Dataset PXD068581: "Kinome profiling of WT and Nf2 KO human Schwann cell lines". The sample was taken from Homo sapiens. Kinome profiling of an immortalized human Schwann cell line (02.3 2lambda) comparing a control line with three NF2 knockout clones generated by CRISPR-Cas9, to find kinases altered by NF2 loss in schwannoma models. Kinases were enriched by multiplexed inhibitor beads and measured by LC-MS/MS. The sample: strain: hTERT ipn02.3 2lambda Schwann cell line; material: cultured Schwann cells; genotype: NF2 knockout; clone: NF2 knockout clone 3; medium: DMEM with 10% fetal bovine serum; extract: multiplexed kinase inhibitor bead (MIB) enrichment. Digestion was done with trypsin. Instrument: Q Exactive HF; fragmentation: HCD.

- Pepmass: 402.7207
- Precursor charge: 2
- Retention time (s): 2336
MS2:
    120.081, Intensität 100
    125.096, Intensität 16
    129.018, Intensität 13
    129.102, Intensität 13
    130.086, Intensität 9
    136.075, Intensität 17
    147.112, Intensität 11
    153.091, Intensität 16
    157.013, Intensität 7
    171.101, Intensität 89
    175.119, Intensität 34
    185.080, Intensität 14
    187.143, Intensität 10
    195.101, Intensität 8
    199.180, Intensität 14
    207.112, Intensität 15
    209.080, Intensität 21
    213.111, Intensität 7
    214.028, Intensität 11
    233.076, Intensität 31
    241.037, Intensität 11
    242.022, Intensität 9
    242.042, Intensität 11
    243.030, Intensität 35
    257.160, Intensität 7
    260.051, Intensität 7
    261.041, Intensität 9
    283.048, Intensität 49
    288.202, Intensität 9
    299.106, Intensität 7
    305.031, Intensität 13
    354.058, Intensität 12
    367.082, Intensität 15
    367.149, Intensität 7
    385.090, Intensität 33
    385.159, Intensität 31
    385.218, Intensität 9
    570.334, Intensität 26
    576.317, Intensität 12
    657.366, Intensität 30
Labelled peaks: [(120.081, "imm. F"), (175.119, "y1"), (657.366, "y6"), (570.334, "y5"), (207.112, "a2"), (288.202, "y2"), (257.160, "y4^2")]
Plausible peptides:
1) FSGPQLR	high
Modified residues: none
Elemental formula: C36H57N11O10
Error: -2.7 ppm
Bonds covered: 5 of 6
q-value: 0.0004
Observed mass: 803.427 Da
Order taken from the database: P4-Q5